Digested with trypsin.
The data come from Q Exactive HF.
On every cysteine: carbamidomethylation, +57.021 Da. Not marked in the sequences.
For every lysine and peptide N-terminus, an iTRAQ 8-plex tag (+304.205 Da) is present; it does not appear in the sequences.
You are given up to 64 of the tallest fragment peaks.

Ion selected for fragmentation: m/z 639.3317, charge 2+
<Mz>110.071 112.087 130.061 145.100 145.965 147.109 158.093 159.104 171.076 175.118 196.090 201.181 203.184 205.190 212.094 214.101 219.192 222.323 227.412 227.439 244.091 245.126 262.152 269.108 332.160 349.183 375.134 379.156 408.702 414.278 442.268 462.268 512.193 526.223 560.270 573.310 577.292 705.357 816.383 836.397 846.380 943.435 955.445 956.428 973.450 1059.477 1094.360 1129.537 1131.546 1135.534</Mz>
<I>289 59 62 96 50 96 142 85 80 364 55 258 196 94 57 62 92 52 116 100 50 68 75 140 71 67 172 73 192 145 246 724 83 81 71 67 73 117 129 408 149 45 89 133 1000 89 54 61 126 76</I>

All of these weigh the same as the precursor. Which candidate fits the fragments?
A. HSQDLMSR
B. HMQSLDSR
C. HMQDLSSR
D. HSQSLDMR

C, peptide HMQDLSSR.

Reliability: very strong
Fragment annotation: y4 at 462.268, y7 at 836.397, y1 at 175.118, imm(H) at 110.071, b1 at 442.268, b4++ at 408.702, MQD internal at 375.134, a1 at 414.278, y1-NH3 at 158.093, b4 at 816.383, y6 at 705.357, y2 at 262.152, y5 at 577.292, y3-NH3 at 332.160, y5-NH3 at 560.270, y2-NH3 at 245.126, y3 at 349.183, b2 at 573.310, imm(R-NH3) at 112.087, QD internal at 244.091